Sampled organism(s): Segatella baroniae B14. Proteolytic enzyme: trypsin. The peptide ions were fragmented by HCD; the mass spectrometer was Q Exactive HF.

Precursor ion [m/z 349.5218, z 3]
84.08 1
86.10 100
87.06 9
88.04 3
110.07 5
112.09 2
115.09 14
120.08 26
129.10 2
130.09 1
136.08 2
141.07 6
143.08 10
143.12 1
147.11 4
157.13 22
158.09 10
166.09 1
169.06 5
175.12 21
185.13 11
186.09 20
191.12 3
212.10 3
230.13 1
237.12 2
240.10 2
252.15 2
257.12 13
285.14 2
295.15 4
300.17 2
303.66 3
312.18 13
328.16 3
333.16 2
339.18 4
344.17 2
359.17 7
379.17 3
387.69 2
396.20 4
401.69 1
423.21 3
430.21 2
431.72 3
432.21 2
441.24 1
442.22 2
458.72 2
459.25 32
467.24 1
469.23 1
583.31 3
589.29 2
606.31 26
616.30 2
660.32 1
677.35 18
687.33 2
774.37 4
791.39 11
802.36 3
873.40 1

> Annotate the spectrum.
175.12: y1; 312.18: y2; 459.25: y3; 230.13: y3^2+; 606.31: y4; 303.66: y4^2+; 677.35: y5; 339.18: y5^2+; 791.39: y6; 396.20: y6^2+; 431.72: y7^2+; 467.24: y8^2+; 185.13: b2; 441.24: b5; 158.09: y1-NH3; 295.15: y2-NH3; 442.22: y3-NH3; 589.29: y4-NH3; 660.32: y5-NH3; 774.37: y6-NH3; 387.69: y6-NH3^2+; 423.21: y7-NH3^2+; 458.72: y8-NH3^2+; 157.13: a2; 115.09: internal AA-CO; 143.08: internal AA; 186.09: internal AN; 257.12: internal AAN; 285.14: internal FH; 328.16: internal AANA; 333.16: internal NAF; 86.10: immonium L/I; 87.06: immonium N; 110.07: immonium H; 112.09: immonium R-NH3; 120.08: immonium F

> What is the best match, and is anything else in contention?
- LAANAFFHR (confidence 99%)

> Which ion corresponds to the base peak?
The peak at m/z 86.10 is immonium L/I: the immonium ion of leucine or isoleucine.